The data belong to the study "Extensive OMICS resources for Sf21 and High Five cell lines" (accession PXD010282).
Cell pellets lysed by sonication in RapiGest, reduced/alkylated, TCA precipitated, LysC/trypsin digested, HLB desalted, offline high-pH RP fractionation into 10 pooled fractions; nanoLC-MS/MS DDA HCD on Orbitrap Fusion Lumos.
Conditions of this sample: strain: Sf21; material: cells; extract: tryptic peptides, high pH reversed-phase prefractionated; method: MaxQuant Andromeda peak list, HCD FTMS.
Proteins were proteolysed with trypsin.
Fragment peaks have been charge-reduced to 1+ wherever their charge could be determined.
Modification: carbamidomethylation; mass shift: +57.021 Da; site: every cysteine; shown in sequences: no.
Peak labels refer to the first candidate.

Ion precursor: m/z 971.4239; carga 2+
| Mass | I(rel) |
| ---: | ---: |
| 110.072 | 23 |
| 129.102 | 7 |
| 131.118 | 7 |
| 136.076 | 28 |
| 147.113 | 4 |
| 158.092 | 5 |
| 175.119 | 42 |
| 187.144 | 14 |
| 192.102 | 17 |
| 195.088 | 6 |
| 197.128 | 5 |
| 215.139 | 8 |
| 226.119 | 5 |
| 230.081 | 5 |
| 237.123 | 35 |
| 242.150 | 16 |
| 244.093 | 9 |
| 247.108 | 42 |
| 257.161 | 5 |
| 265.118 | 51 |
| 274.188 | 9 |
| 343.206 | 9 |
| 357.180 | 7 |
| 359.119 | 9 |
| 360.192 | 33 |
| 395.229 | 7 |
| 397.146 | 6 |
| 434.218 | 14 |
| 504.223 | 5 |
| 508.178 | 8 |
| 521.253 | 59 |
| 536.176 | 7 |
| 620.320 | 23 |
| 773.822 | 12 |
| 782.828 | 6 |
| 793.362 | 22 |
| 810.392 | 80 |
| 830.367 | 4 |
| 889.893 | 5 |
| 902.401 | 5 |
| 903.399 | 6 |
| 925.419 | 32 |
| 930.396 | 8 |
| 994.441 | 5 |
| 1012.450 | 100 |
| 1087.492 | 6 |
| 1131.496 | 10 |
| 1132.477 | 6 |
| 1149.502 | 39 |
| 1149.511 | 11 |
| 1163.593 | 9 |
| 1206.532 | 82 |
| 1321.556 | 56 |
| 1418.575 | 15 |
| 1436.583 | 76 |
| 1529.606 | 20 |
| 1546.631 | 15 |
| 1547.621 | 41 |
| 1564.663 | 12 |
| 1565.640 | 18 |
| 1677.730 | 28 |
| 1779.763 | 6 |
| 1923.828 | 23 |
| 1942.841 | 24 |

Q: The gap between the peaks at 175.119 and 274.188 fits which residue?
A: The gap amounts to 99.069; the matching residue is valine (V) at residue mass 99.068.

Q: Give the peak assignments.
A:
Imm-H 110.07
Imm-Y 136.08
y1-NH3 158.09
y1 175.12
internal-TI-CO 187.14
internal-GH 195.09
internal-TI-H2O 197.13
internal-TI 215.14
a2 237.12
internal-IQ 242.15
internal-QD 244.09
b2-H2O 247.11
y2-NH3 257.16
b2 265.12
y2 274.19
internal-IQD 357.18
internal-QDD 359.12
b3-H2O 360.19
internal-DGHS 397.15
y3 434.22
y4-NH3 504.22
y4 521.25
y5 620.32
y13-H2O++ 773.82
y13++ 782.83
y6-NH3 793.36
y6 810.39
y14-H2O++ 830.37
y15++ 889.89
a8 902.40
a8 isotope 903.40
y7 925.42
b8 930.40
y8-H2O 994.44
y8 1012.45
y9-H2O 1131.50
y9-NH3 1132.48
y9 1149.51
y10 1206.53
y11 1321.56
y12-H2O 1418.58
y12 1436.58
y13-H2O 1546.63
y13-NH3 1547.62
y14 1677.73

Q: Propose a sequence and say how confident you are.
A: YTIQDDGHSDW(kyn)VSCVR
Confidence: 90%
Other possibilities: none close

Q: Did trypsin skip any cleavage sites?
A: None were missed.